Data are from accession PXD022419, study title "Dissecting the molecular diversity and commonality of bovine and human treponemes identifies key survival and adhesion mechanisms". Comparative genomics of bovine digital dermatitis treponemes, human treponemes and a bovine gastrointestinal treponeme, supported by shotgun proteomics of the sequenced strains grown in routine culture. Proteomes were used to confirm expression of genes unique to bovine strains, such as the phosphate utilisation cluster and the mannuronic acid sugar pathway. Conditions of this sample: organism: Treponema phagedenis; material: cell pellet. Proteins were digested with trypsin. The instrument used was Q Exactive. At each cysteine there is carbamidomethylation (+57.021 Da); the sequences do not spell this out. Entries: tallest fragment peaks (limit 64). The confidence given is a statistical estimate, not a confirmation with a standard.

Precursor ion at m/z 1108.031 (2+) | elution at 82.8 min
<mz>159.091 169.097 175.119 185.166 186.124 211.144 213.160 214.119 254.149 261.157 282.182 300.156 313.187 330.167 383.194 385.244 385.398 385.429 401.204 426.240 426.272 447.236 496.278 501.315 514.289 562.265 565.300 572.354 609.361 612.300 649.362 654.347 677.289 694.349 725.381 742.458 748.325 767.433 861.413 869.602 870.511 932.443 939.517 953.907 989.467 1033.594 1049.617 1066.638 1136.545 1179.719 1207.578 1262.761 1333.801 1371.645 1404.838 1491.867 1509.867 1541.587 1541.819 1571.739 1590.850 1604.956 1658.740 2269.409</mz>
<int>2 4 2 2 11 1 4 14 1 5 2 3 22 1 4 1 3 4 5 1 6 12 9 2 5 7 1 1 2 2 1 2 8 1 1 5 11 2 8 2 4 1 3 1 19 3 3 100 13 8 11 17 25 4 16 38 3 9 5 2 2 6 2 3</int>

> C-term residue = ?
Lysine, symbol K.

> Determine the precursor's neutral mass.
Mass (neutral) 2214.047 Da, computed as (m/z − 1.00728) × 2.

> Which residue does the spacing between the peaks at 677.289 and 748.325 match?
Spacing 71.036 -> alanine (A), residue mass 71.037.

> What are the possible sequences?
NVVLMSSNYAFGALADDWGGK 0.99

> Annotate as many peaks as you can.
ion	m/z
y3	261.157
y4	447.236
y5	562.265
y6	677.289
y7	748.325
y8	861.413
y9	932.443
y10	989.467
y11	1136.545
y12	1207.578
y16	1658.740
b2	214.119
b3	313.187
b4	426.272
a2	186.124
internal LAD	300.156
immonium W	159.091